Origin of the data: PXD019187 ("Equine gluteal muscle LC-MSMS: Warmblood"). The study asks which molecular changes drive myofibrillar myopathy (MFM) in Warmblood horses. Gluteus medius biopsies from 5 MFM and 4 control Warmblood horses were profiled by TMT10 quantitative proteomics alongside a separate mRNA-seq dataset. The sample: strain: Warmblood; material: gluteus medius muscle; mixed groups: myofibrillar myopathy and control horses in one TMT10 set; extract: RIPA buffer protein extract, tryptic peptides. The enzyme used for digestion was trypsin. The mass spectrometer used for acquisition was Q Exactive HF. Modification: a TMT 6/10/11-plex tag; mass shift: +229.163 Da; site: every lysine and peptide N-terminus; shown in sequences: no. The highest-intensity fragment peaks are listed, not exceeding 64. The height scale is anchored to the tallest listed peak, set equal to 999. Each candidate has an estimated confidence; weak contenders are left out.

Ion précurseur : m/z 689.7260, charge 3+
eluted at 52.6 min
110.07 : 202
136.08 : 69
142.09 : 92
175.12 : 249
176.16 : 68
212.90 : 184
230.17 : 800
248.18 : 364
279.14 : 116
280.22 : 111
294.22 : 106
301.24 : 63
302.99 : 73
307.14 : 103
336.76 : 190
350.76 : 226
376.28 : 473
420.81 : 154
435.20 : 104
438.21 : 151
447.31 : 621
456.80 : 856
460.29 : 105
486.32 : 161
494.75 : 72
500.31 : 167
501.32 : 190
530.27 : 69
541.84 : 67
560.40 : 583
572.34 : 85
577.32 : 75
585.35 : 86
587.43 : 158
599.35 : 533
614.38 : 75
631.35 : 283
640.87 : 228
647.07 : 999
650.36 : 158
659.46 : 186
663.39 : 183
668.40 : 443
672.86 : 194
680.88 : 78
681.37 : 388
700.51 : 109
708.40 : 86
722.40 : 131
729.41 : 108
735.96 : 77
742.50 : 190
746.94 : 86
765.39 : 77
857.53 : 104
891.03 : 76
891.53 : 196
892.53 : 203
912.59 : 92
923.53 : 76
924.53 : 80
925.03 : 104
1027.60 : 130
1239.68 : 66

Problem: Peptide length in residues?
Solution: 12 residues long.

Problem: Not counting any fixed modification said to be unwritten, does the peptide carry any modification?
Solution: Yes. On the peptide: oxidation on M6 and oxidation on M8.

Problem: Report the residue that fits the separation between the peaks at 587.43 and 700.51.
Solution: Subtraction gives 113.08, which matches the residue mass of leucine or isoleucine (L/I) (113.08).

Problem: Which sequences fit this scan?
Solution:
1) KLPDSM(+15.99)DM(+15.99)VLAK (confident, 99%)

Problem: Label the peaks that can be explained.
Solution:
376.28	y1
447.31	y2
560.40	y3
659.46	y4
587.43	b1
294.22	b1^2
700.51	b2
350.76	b2^2
912.59	b4
456.80	b4^2
500.31	b5^2
631.35	b7^2
742.50	y5-CH4SO
857.53	y6-CH4SO
668.40	precursor-CH4SO^3
230.17	whole tag